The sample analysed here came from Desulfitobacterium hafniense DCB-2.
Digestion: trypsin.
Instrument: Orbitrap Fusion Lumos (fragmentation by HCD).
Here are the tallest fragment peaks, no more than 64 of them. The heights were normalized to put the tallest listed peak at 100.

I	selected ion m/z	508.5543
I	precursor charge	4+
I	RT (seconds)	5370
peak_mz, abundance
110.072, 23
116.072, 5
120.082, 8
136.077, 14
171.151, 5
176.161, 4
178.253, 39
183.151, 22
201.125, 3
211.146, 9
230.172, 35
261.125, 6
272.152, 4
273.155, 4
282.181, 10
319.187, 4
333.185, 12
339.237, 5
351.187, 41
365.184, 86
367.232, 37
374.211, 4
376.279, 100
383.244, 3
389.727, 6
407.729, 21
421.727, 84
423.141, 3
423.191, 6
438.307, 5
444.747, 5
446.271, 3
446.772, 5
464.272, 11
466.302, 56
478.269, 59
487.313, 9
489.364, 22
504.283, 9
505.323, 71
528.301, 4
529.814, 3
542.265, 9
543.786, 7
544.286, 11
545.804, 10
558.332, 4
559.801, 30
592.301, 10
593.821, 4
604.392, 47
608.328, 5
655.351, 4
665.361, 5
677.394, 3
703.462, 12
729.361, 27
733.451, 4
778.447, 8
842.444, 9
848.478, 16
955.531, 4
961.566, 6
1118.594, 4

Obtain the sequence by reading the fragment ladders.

Precursor m/z 508.5543 at 4+ works out to 2030.188 Da neutral mass.

y series, C-terminal residue first, counted from water plus a proton (19.018):
y1 376.279: +357.261 = K(+229.16)
y2 505.323: +129.044 = E
y3 604.392: +99.069 = V
y4 703.462: +99.070 = V
End of the y ladder to MH+: 1327.73 = a gap that this step does not resolve

b series, reading in from the N-terminus, initial value a proton (1.007):
b? 592.301: +591.294 = a gap that this step does not resolve
b? 729.361: +137.060 = H
b? 842.444: +113.083 = L/I
b? 955.531: +113.087 = L/I
b? 1118.594: +163.063 = Y

Joining the ladders at b 1118.594 and y 703.462: 210.15 = a gap, perhaps L/I + P

So far the sequence reads {591.294}HLLY{210.15}VVEK[TMT6plex], with masses in place of the unread parts. I and L are not distinguished.

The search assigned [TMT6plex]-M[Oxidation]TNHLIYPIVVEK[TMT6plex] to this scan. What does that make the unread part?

591.294: [TMT6plex]-M[Oxidation]TN, 591.289 by calculation
210.15: PI, 210.137 by calculation
Its calculated mass is 2030.164 Da, and the precursor gives 2030.188.

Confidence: firm, 99%
Fragment annotation: 110.072 = imm. H, 136.077 = imm. Y, 183.151 = int(PI-CO), 211.146 = int(PI), 230.172 = cleaved tag, 261.125 = int(YP), 365.184 = b(4)++, 374.211 = int(IYP), 376.279 = y(1), 421.727 = b(5)++, 478.269 = b(6)++, 487.313 = y(2)-H2O, 505.323 = y(2), 528.301 = b(3)-CH4SO, 559.801 = b(7)++, 592.301 = b(3), 604.392 = y(3), 608.328 = b(8)++, 665.361 = b(4)-CH4SO, 703.462 = y(4), 729.361 = b(4), 778.447 = b(5)-CH4SO, 842.444 = b(5), 955.531 = b(6), 1118.594 = b(7)